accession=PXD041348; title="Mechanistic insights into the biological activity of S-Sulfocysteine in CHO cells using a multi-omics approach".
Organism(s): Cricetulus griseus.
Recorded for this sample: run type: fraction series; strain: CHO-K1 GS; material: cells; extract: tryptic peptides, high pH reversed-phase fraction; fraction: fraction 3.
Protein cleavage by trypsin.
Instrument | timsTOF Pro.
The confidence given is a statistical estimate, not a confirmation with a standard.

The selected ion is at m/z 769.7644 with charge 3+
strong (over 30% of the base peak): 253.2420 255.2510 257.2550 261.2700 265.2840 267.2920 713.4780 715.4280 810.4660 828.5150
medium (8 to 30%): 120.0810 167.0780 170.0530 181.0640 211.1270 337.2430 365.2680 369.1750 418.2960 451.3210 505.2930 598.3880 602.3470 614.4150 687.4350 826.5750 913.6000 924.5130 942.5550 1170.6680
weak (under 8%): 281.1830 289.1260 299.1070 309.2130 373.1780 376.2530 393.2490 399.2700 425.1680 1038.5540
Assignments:
m/z 120.0810: imm(F)
m/z 376.2530: b1
m/z 451.3210: y1
m/z 505.2930: b2
m/z 598.3880: y2
m/z 602.3470: b3
m/z 687.4350: a4
m/z 715.4280: b4
m/z 810.4660: y4
m/z 828.5150: b5
m/z 924.5130: y5
m/z 942.5550: b6
m/z 1038.5540: y6
m/z 1170.6680: b8
Best hit: [TMTpro]-AEPLINLDVNNPDFK[TMTpro]
How sure: 0.99
PTMs: a TMTpro tag on the N-terminus and a TMTpro tag on K15; Molecular formula: C92[13C]14H169N21[15N]4O31; Monoisotopic mass: 2306.2767 Da; Precursor error: -2.3 ppm; Bond coverage: 12 of 14; From protein: RNA transcription, translation and transport factor protein (Rtraf, A0A061IJD8); Position in protein: 117-131; Observed mass: 2306.271 Da; Specificity: one end was not made by the enzyme; Order taken from the database: L7-D8, P12-D13